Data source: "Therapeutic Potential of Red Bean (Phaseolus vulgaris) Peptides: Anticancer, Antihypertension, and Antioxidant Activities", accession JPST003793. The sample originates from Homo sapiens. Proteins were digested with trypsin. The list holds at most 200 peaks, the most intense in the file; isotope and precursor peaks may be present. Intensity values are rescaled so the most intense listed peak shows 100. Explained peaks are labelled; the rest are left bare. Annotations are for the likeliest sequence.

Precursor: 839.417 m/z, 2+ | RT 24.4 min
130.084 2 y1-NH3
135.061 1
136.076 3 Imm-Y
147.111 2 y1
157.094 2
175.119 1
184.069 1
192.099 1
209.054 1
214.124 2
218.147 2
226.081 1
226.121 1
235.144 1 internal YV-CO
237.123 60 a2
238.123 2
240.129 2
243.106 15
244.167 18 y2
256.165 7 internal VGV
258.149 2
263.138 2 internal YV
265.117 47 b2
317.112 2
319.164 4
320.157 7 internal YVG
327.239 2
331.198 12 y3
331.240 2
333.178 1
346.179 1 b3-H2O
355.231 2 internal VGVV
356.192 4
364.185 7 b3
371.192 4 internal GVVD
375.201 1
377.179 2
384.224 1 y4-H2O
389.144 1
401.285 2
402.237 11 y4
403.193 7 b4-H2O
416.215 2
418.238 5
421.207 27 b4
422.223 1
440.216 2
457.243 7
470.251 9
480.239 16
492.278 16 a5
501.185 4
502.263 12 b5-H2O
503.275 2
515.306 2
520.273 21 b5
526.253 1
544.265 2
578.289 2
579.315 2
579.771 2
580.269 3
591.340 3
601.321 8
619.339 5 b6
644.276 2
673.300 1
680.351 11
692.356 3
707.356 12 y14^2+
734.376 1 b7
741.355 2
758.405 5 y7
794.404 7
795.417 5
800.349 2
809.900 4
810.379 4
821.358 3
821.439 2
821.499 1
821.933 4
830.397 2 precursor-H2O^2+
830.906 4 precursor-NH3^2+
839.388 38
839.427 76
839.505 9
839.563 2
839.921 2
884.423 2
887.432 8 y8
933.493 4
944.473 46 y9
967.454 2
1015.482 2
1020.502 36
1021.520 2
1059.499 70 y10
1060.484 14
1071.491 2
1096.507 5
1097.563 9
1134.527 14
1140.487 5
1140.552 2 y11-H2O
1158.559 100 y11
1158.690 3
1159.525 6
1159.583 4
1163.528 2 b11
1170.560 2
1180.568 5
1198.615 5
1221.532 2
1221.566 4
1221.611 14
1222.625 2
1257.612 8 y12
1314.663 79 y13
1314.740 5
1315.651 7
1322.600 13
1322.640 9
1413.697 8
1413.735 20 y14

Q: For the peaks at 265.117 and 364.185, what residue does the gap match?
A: Spacing 99.068 -> valine (V), residue mass 99.068.

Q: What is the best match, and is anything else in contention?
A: TYVGVVDGENELASPK
Estimated confidence: very high

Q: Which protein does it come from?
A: Villin-1 (VIL1, P09327), residues 206 to 221.

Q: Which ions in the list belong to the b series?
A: b2, b3, b4, b5, b6, b7 and b11.

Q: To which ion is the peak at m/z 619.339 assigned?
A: The ion b6 accounts for m/z 619.339: the first 6 residues (TYVGVV), charge 1+.